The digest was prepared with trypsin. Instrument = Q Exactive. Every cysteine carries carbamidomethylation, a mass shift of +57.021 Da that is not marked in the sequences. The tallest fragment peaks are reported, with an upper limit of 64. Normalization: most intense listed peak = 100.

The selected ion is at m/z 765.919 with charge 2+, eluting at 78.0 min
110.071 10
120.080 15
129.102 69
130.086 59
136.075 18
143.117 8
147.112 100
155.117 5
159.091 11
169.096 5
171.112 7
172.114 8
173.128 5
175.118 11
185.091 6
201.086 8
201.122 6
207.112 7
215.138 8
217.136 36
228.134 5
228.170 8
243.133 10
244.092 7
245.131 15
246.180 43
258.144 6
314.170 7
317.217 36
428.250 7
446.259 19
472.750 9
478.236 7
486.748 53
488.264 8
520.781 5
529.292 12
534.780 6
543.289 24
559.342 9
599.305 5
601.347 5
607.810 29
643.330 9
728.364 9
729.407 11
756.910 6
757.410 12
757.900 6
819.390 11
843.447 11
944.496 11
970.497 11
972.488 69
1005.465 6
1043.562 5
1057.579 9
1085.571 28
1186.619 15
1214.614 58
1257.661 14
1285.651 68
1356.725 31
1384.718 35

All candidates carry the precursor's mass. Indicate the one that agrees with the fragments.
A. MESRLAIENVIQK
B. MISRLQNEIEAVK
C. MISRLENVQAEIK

Answer: B, MISRLQNEIEAVK. How many b and y ions match? 2 for A, 20 for B and 6 for C.

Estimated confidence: very high
Annotation: y1 147.112, y1-H2O 129.102, b8 972.488, b11 1285.651, y1-NH3 130.086, b10 1214.614, b8^2+ 486.748, y2 246.180, y3 317.217, a2 217.136, b12 1384.718, a12 1356.725, b10^2+ 607.810, b9 1085.571, b9^2+ 543.289, y4 446.259, b2 245.131, a10 1186.619, a11 1257.661, p-H2O^2+ 13C 757.410, b6 729.407, a8 944.496, b7 843.447, internal EI 243.133, a9 1057.579, b11^2+ 643.330, y5 559.342, internal EA 201.086, internal AV-CO 143.117, b4 488.264, y2-H2O 228.170, internal EI-CO 215.138, b8-NH3^2+ 478.236, internal IEA 314.170, internal NE 244.092, y4-H2O 428.250, internal AV 171.112, p-H2O^2+ 756.910, b9-NH3^2+ 534.780, internal IS 201.122, b5 601.347, internal IS-CO 173.128, y9 1043.562